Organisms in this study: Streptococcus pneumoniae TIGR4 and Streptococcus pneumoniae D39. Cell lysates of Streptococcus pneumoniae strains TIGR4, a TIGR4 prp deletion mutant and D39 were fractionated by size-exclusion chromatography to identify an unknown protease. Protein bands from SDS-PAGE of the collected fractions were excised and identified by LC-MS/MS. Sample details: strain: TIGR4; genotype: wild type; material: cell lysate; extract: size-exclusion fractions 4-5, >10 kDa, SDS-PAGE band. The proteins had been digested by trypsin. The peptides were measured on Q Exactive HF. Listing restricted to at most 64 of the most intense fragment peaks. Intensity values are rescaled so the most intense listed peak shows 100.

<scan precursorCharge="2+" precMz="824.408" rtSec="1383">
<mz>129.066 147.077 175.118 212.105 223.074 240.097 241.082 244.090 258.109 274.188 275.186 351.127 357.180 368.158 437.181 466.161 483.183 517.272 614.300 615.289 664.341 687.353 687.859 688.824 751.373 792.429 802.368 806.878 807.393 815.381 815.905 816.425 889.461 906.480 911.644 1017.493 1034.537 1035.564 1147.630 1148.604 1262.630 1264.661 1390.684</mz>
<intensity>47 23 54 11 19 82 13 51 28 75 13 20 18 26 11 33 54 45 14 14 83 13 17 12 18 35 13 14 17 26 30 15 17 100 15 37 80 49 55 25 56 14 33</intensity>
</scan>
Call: EQQDLQNKFNEVR
Estimated confidence: secure
Modifications: none
Theoretical neutral mass: 1646.8012 Da
Source protein: Pneumococcal surface protein A (pspA, A0A0H2UMZ8)
Species: Streptococcus pneumoniae
Order not shown by the fragments: E1-Q2, N10-E11
Explained peaks:
| m/z | ion |
|---|---|
| 175.118 | y1 |
| 240.097 | b2-H2O |
| 241.082 | b2-NH3 |
| 258.109 | b2 |
| 274.188 | y2 |
| 368.158 | b3-H2O |
| 483.183 | b4-H2O |
| 517.272 | y4 |
| 614.300 | b10-H2O²⁺ |
| 664.341 | y5 |
| 687.353 | y11-NH3²⁺ |
| 687.859 | y11-NH3²⁺ isotope |
| 751.373 | y12-NH3²⁺ |
| 792.429 | y6 |
| 815.905 | prec-NH3²⁺ |
| 889.461 | y7-NH3 |
| 906.480 | y7 |
| 1017.493 | y8-NH3 |
| 1034.537 | y8 |
| 1147.630 | y9 |
| 1262.630 | y10 |
| 1390.684 | y11 |